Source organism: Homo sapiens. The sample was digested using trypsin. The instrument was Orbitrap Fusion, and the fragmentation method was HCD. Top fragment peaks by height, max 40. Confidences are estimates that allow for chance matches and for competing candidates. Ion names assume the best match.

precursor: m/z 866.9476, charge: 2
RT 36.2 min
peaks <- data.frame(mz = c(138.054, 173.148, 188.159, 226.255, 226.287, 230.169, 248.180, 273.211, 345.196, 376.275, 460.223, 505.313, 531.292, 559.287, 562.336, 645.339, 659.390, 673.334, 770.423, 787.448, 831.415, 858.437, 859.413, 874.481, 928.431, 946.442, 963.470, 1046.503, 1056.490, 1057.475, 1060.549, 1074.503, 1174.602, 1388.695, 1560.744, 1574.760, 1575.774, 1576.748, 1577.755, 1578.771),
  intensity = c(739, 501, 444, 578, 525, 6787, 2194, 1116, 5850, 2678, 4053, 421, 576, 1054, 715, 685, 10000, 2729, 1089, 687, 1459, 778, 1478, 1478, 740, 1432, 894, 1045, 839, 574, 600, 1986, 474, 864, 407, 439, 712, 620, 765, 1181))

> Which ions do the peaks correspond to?
376.28 = y1; 505.31 = y2; 562.34 = y3; 659.39 = y4; 787.45 = y5; 874.48 = y6; 1174.60 = y8; 1388.70 = y10; 345.20 = b1; 460.22 = b2; 559.29 = b3; 673.33 = b4; 859.41 = b5; 946.44 = b6; 1074.50 = b7; 770.42 = y5-NH3; 928.43 = b6-H2O; 1056.49 = b7-H2O; 1057.48 = b7-NH3; 531.29 = a3; 645.34 = a4; 831.42 = a5; 1046.50 = a7; 858.44 = precursor-NH3++; 230.17 = whole tag

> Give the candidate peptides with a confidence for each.
[+229.1629]-N[+0.9840]DVNWSQPGEK[+229.1629]
Posterior probability: 0.99
Next best: n/a

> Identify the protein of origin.
Phosphatidylinositol-binding clathrin assembly protein (PICALM, Q13492), residues 560 to 570.

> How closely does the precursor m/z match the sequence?
-1.6 ppm, based on a calculated m/z of 866.9490.

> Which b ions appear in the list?
b1, b2, b3, b4, b5, b6 and b7.